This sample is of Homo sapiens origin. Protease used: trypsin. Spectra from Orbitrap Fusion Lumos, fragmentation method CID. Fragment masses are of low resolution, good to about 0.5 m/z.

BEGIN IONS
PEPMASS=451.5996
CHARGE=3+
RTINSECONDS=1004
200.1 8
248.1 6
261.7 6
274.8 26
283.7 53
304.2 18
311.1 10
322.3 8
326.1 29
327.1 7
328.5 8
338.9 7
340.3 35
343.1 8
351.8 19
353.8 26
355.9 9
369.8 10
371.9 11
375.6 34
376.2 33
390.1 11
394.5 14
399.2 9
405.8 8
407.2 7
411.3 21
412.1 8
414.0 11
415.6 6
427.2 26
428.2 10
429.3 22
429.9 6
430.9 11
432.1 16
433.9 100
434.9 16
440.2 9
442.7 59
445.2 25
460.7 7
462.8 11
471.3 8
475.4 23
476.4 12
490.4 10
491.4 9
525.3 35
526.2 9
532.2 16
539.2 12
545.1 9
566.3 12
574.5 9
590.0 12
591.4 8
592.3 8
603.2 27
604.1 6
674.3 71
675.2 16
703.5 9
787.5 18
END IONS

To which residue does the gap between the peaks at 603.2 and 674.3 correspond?
The gap comes to 71.1. The residue that fits is alanine (A), residue mass 71.0.

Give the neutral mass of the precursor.
It is 1351.777 Da, since (m/z − 1.00728) × 3 gives that value.

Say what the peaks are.
283.7 = b3(2+); 304.2 = y2; 340.3 = b4(2+); 375.6 = b5(2+); 411.3 = b6(2+) or b2-18; 429.3 = b2; 460.7 = b7(2+); 462.8 = y8(2+); 525.3 = b8(2+); 532.2 = y4; 566.3 = b3; 590.0 = b9(2+); 603.2 = y5; 604.1 = y5+i; 674.3 = y6; 675.2 = y6+i; 787.5 = y7

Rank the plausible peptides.
AK[+229.1629]HLAAVEER
Certainty: confident, 99%
Next best: none close

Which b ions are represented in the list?
b2, b3, b4, b5, b7, b8 and b9.

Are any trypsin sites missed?
The missed-cleavage count is 1, with no cut after K2.